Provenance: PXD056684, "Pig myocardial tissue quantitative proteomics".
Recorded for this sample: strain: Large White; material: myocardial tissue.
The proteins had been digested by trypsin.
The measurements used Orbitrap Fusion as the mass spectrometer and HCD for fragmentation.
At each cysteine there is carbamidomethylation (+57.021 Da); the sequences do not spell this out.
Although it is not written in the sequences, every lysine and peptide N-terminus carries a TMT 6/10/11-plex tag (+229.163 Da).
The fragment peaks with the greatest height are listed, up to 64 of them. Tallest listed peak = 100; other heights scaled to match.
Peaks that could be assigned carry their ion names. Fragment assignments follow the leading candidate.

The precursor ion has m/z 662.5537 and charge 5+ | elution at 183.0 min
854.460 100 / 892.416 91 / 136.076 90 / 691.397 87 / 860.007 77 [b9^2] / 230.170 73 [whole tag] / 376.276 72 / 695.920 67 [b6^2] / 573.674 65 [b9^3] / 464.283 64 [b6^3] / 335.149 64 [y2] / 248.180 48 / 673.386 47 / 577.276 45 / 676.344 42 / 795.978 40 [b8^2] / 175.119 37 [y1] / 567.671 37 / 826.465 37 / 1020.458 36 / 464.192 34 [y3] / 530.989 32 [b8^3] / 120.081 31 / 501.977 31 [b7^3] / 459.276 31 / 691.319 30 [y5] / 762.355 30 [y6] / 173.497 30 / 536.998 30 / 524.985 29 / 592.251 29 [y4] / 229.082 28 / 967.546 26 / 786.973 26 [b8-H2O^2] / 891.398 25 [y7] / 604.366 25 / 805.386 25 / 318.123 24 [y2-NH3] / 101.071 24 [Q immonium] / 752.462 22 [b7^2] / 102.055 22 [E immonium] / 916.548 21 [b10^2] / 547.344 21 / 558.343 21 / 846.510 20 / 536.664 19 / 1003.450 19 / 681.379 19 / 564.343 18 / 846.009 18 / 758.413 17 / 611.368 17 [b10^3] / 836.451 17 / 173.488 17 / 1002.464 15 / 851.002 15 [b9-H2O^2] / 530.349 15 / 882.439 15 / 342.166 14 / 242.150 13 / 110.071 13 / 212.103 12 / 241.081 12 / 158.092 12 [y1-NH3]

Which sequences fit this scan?
- KKMEADLSQLQTEVEEAVQECR - 99%
Looks chimeric with: FGIGSYLQSEVIECR, charge 3, m/z 663.01; its peaks: b3 547.34, y4 577.28, b4 604.37, y5 676.34, b5 691.40, y6 805.39, b6 854.46, y7 892.42, b7 967.55